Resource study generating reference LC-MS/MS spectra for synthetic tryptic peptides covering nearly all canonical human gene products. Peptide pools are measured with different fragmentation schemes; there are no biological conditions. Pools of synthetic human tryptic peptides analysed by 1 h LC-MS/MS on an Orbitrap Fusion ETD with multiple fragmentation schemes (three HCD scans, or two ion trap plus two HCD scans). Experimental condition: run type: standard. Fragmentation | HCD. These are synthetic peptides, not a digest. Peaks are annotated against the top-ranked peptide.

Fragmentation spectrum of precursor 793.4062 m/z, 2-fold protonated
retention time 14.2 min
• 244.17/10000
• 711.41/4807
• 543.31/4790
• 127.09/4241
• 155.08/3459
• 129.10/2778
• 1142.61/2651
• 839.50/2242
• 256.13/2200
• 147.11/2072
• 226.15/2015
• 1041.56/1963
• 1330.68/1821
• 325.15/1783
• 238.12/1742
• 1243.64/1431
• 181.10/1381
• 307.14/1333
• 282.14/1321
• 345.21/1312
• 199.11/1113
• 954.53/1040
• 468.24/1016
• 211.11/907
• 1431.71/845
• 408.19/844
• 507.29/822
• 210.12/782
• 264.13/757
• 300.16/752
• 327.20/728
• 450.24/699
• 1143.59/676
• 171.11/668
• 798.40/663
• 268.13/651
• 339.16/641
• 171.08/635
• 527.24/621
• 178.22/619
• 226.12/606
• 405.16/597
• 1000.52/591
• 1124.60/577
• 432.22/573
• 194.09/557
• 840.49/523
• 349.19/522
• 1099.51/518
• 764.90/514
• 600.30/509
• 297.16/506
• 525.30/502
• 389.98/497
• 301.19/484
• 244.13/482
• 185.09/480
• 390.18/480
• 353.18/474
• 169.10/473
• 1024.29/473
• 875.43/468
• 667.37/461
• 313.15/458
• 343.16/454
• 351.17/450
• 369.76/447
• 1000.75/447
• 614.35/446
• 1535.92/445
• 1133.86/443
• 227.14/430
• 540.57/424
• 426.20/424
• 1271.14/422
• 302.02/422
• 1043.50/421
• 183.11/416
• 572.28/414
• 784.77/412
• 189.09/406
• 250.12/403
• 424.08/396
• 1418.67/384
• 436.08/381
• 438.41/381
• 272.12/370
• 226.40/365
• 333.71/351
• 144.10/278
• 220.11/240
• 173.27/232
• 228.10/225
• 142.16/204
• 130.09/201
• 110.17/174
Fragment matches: 127.09 = a2, 129.10 = y1-H2O, 130.09 = y1-NH3, 147.11 = y1, 155.08 = b2, 169.10 = internal PA, 171.08 = internal TS-H2O, 171.11 = internal PT-CO, 181.10 = internal PT-H2O, 189.09 = internal TS, 199.11 = internal PT, 226.15 = y2-H2O, 227.14 = y2-NH3, 238.12 = b3-H2O, 244.17 = y2, 256.13 = b3, 282.14 = internal PTT-H2O, 300.16 = internal PTT, 325.15 = b4-H2O, 327.20 = y3-H2O, 343.16 = b4, 345.21 = y3, 405.16 = internal TTSD, 426.20 = b5-H2O, 468.24 = internal PAPTT, 525.30 = y5-H2O, 527.24 = b6-H2O, 543.31 = y5, 614.35 = y6, 711.41 = y7, 764.90 = y15(2+), 839.50 = y8, 875.43 = b9, 954.53 = y9, 1041.56 = y10, 1043.50 = b11, 1124.60 = y11-H2O, 1142.61 = y11, 1243.64 = y12, 1330.68 = y13, 1431.71 = y14
Peptide matches:
1) GPTSTTSDKPAPTTPK - confident, 99%
Modifications: none | Elemental formula: C67H112N18O26 | Monoisotopic mass: 1584.7995 Da | Intensity explained: 71% | Bonds covered: 14 of 15 | Observed mass: 1584.798 Da | Residues the ladder does not order: P12-T13